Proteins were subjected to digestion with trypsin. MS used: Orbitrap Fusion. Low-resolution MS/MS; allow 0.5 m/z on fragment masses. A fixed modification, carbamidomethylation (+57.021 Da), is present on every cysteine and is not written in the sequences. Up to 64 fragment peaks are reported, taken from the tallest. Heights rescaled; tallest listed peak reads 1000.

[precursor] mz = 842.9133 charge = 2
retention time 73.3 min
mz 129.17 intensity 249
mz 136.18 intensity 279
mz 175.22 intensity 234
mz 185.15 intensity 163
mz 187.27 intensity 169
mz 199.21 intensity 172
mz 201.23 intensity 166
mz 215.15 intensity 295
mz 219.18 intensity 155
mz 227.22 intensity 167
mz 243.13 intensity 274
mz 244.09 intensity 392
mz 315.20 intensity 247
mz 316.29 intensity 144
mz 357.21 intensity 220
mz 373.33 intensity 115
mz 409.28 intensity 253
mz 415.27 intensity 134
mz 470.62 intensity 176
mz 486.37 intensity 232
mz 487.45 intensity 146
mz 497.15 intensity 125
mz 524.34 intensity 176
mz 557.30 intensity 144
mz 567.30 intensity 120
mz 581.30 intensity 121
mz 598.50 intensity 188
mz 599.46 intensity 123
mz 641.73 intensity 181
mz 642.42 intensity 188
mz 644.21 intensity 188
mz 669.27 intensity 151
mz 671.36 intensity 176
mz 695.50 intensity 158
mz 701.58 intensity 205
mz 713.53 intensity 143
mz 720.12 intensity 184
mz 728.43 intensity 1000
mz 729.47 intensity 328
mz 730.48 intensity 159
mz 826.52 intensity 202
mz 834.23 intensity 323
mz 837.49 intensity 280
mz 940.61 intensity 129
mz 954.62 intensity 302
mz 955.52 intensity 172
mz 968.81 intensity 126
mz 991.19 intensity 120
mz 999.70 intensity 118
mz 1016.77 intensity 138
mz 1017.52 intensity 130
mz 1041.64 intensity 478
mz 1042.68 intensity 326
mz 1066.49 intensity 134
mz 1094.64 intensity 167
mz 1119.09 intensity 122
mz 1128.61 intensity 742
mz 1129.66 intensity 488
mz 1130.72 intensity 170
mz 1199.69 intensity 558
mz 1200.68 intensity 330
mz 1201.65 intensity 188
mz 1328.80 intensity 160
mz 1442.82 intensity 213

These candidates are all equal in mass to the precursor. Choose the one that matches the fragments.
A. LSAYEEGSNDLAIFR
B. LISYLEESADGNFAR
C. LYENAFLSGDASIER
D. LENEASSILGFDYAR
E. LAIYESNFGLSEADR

(D)
Matching b and y ions: 5 for A, 4 for B, 3 for C, 16 for D and 2 for E.

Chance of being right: 99%
Explained peaks: y6 728.43; y10 1128.61; y11 1199.69; y10 isotope 1129.66; y9 1041.64; y11 isotope 1200.68; y6 isotope 729.47; y9 isotope 1042.68; precursor-H2O++ 834.23; y8 954.62; a2 215.15; Y immonium 136.18; b2 243.13; y3 409.28; y1 175.22; b4 486.37; b3 357.21; y13 1442.82; b8-H2O 826.52; y4 524.34; y5 671.36; y8 isotope 955.52; y12 1328.80; b5 557.30; b9-NH3 940.61